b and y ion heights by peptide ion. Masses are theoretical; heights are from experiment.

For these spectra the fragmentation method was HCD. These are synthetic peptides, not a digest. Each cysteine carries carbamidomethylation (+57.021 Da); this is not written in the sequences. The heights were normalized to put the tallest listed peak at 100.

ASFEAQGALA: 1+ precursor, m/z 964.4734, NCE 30
435.187/100 <b4>
459.256/31 <y5>
506.225/51 <b5>
634.283/40 <b6>
691.305/77 <b7>
762.342/58 <b8>

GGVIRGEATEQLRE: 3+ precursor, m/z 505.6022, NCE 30
115.050/6 <b2>
148.060/5 <y1>
214.119/11 <b3>
273.156/3 <y4^2>
304.162/23 <y2>
370.706/2 <b8^2>
388.201/8 <y6^2>
417.246/48 <y3>
421.230/6 <b9^2>
483.304/8 <b5>
488.241/3 <y8^2>
540.325/4 <b6>
545.304/96 <y4>
594.802/22 <y10^2>
651.344/100 <y11^2>
669.368/36 <b7>
674.347/72 <y5>
684.373/8 <b13^2>
700.878/20 <y12^2>
729.389/3 <y13^2>
740.405/44 <b8>
775.394/24 <y6>
841.453/21 <b9>
846.432/11 <y7>
970.495/8 <b10>
1032.496/3 <y9>

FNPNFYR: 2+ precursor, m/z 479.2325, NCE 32
175.119/8 <y1>
262.119/17 <b2>
338.182/5 <y2>
348.677/29 <y5^2>
359.171/4 <b3>
485.251/11 <y3>
599.294/17 <y4>
696.346/100 <y5>
810.389/4 <y6>

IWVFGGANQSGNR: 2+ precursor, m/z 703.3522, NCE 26
175.119/2 <y1>
300.171/100 <b2>
346.183/3 <y3>
399.239/35 <b3>
430.702/1 <y9^2>
433.215/8 <y4>
504.236/8 <y10^2>
546.307/4 <b4>
553.771/12 <y11^2>
561.274/4 <y5>
603.329/3 <b5>
646.810/8 <y12^2>
660.350/2 <b6>
675.317/9 <y6>
731.388/2 <b7>
746.354/6 <y7>
803.375/19 <y8>
860.397/59 <y9>
1007.465/94 <y10>
1106.534/70 <y11>
1292.613/2 <y12>

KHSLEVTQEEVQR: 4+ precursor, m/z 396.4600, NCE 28
175.119/37 <y1>
201.627/4 <y3^2>
266.161/7 <b2>
298.164/5 <b5^2>
303.178/84 <y2>
347.698/13 <b6^2>
353.193/4 <b3>
394.531/2 <b10^3>
398.222/23 <b7^2>
402.246/100 <y3>
462.251/20 <b8^2>
466.277/4 <b4>
526.772/20 <b9^2>
531.289/49 <y4>
595.320/14 <b5>
660.331/19 <y5>
694.388/24 <b6>
795.436/12 <b7>
923.495/7 <b8>

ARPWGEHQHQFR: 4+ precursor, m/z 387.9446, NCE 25
175.119/14 <y1>
225.627/8 <y3^2>
228.146/27 <b2>
256.142/11 <b4^2>
284.653/5 <b5^2>
284.812/24 <y6^3>
294.156/5 <y4^2>
322.187/38 <y2>
325.198/5 <b3>
346.834/11 <y8^3>
349.174/16 <b6^2>
358.185/41 <y5^2>
367.178/14 <b9^3>
409.864/11 <b10^3>
417.704/11 <b7^2>
426.715/70 <y6^2>
441.211/38 <y10^3>
450.246/54 <y3>
481.733/16 <b8^2>
491.236/11 <y7^2>
493.245/22 <y11^3>
511.278/8 <b4>
519.747/100 <y8^2>
550.263/19 <b9^2>
568.299/24 <b5>
587.305/27 <y4>
612.786/24 <y9^2>
697.342/16 <b6>
715.363/16 <y5>
834.401/3 <b7>
962.459/8 <b8>

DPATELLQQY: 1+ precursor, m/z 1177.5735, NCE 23
310.140/3 <y2>
385.172/2 <b4>
438.198/9 <y3>
514.214/12 <b5>
551.282/7 <y4>
627.298/63 <b6>
664.366/10 <y5>
740.383/100 <b7>
793.409/4 <y6>
868.441/73 <b8>
894.457/4 <y7>
965.494/2 <y8>
996.500/66 <b9>
1062.547/2 <y9>

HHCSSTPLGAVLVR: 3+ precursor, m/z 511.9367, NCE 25
175.119/3 <y1>
243.674/2 <y4^2>
261.598/2 <b4^2>
274.187/6 <y2>
275.125/7 <b2>
305.114/2 <b5^2>
355.637/7 <b6^2>
387.271/16 <y3>
404.164/9 <b7^2>
412.771/69 <y8^2>
435.156/2 <b3>
460.706/8 <b8^2>
463.295/3 <y9^2>
486.340/16 <y4>
489.217/12 <b9^2>
522.188/5 <b4>
524.735/9 <b10^2>
557.377/14 <y5>
574.269/3 <b11^2>
609.220/5 <b5>
614.398/100 <y6>
710.267/30 <b6>
727.482/21 <y7>
824.535/34 <y8>
920.404/2 <b8>
977.426/2 <b9>
1048.463/2 <b10>

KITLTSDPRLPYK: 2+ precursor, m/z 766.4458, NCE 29
147.113/3 <y1>
242.186/4 <b2>
343.234/4 <b3>
407.229/4 <y3>
456.318/5 <b4>
520.313/1 <y4>
538.790/2 <y9^2>
595.332/1 <y10^2>
644.398/1 <b6>
645.856/15 <y11^2>
693.393/4 <b12^2>
702.398/13 <y12^2>
759.425/44 <b7>
773.467/100 <y6>
888.494/1 <y7>
975.526/6 <y8>
1076.573/13 <y9>
1125.663/2 <b10>
1189.658/6 <y10>
1290.705/16 <y11>
1403.789/3 <y12>